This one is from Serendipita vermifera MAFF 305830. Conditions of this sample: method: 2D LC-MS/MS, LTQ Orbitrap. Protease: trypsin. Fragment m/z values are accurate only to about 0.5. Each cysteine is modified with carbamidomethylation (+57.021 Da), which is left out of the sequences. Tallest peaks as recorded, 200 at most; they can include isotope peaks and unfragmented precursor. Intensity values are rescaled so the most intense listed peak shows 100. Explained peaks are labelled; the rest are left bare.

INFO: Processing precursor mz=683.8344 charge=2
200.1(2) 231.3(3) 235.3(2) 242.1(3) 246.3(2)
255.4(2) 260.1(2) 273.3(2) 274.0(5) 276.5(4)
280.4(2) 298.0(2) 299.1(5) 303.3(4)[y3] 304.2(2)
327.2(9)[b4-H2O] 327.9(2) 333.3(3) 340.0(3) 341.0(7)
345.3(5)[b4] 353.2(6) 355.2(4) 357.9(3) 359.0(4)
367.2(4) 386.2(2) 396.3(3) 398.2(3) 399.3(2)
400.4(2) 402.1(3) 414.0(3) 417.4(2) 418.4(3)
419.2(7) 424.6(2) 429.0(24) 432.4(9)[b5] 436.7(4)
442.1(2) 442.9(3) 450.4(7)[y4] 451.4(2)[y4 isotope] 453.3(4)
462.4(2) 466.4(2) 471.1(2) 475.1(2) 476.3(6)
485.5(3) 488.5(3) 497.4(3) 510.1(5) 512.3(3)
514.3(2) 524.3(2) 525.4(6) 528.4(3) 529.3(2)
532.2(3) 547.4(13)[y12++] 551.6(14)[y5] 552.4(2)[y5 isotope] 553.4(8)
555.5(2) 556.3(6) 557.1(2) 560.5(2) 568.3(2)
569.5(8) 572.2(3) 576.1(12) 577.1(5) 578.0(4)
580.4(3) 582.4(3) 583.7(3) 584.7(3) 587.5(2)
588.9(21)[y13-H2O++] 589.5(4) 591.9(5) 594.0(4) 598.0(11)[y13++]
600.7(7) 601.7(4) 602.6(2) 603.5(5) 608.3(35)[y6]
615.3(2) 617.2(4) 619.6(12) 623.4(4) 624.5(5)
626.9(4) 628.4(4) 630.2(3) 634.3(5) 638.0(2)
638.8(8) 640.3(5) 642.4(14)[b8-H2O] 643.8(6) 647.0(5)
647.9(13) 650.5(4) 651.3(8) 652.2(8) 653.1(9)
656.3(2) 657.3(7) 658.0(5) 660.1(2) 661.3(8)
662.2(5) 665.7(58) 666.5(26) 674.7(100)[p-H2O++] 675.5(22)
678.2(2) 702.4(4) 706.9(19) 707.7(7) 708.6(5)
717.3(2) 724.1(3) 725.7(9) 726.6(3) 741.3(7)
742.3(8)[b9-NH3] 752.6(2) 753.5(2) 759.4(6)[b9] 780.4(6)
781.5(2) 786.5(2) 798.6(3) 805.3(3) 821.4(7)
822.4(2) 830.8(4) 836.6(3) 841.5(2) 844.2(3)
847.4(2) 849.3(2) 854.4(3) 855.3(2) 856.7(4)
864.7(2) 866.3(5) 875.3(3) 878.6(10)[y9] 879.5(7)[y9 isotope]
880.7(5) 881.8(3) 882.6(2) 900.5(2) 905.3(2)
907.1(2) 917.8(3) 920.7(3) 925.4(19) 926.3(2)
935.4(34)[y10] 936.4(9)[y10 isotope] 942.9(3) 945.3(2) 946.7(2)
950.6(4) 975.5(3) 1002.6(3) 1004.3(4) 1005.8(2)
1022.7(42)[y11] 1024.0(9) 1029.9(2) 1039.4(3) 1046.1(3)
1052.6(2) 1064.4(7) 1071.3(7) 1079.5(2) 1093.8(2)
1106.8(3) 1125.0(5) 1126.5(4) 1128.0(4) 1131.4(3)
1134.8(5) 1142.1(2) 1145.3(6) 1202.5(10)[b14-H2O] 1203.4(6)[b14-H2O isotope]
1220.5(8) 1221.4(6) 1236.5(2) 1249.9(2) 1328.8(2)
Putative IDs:
#1 GDTASGGNVGTFGVK (prob. 0.99)
PTMs: none
Elemental formula: C57H91N17O22
Mass error: +1.3 ppm
Matched intensity: 32%
Source protein: pyridoxal 5'-phosphate synthase (glutamine hydrolyzing) (M408DRAFT_327038, A0A0C2XUD5)
Residues: 29-43
Precursor neutral mass: 1365.654 Da
Order not shown by the fragments: G1-D2, G7-V9, G13-K15